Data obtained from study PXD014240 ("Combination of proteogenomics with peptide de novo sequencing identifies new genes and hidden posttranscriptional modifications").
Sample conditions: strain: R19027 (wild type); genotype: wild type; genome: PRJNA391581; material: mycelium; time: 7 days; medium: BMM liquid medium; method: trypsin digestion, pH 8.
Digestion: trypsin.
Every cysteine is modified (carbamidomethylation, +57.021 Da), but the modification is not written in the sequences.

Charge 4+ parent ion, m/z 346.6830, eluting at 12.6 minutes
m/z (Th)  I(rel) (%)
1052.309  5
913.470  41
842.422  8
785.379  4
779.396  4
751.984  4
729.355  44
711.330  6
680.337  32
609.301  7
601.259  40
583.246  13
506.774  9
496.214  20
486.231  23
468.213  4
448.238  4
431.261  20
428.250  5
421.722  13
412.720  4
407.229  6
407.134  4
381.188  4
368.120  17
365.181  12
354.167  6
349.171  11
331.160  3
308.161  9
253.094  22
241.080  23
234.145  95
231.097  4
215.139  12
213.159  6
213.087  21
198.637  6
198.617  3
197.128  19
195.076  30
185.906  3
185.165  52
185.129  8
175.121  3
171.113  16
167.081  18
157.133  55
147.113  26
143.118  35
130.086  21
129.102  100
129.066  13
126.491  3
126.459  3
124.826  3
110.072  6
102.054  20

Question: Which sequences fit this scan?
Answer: EELVALKDHDSK (prob. 99%)

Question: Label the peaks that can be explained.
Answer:
* 102.05 = a1
* 110.07 = H immonium
* 129.10 = y1-H2O
* 130.09 = y1-NH3
* 143.12 = int. VA-CO
* 147.11 = y1
* 157.13 = int. AL-CO
* 171.11 = int. VA
* 185.13 = int. AL
* 185.17 = int. LV-CO
* 213.16 = int. LV
* 231.10 = a2
* 234.15 = y2
* 241.08 = b2-H2O
* 253.09 = int. DH
* 331.16 = y3-H2O
* 349.17 = y3
* 354.17 = b3-H2O
* 365.18 = y6²⁺
* 368.12 = int. DHD
* 381.19 = int. KDH
* 412.72 = y7-H2O²⁺
* 421.72 = y7²⁺
* 428.25 = int. ALKD
* 448.24 = y8-H2O²⁺
* 468.21 = y4-H2O
* 486.23 = y4
* 496.21 = int. KDHD
* 506.77 = y9²⁺
* 583.25 = y5-H2O
* 601.26 = y5
* 711.33 = y6-H2O
* 729.36 = y6
* 913.47 = y8

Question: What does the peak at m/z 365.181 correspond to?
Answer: m/z 365.181 is assigned as y6²⁺, that is, the last 6 residues (KDHDSK), charge 2+.

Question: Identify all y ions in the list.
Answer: y1, y2, y3, y4, y5, y6, y7, y8 and y9.

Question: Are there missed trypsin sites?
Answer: 1, C-terminal to K7.

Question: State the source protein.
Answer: Kinesin-like protein (SMACR_04781, A0A8S9A8R2), residues 467 to 478.